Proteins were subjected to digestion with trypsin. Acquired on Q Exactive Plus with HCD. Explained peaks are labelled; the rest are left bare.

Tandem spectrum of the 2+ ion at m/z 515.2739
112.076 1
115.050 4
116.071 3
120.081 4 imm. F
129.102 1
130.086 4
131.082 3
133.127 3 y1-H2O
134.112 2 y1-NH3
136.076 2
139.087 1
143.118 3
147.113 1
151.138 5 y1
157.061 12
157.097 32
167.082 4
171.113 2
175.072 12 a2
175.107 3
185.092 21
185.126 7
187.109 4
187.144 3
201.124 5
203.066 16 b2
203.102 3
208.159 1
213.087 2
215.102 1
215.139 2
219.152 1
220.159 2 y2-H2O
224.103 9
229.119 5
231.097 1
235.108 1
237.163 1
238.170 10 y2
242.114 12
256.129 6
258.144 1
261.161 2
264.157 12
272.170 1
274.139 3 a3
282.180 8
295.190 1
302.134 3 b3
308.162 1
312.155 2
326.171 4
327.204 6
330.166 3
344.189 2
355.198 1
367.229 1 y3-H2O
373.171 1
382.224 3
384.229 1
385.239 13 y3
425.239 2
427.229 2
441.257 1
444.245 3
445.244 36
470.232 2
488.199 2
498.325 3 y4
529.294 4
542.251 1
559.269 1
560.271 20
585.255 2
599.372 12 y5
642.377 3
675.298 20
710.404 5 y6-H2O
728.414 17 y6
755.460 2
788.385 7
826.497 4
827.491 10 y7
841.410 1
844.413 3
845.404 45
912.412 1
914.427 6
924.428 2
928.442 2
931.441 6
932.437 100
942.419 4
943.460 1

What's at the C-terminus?
It is lysine (K).

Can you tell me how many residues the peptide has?
The peptide has 9 residues.

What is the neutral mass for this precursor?
Subtract 1.00728 from the m/z and multiply the result by 2: 1028.533 Da.

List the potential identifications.
SDVETIFSK[Label:2H(4)] (almost certain)

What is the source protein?
RNA-binding protein Raly (RALY, Q9UKM9), residues 36 to 44.

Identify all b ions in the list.
b2 and b3.

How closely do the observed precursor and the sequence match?
Theory gives m/z 515.2737; the error is then +0.4 ppm.

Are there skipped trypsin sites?
Missed sites: 0.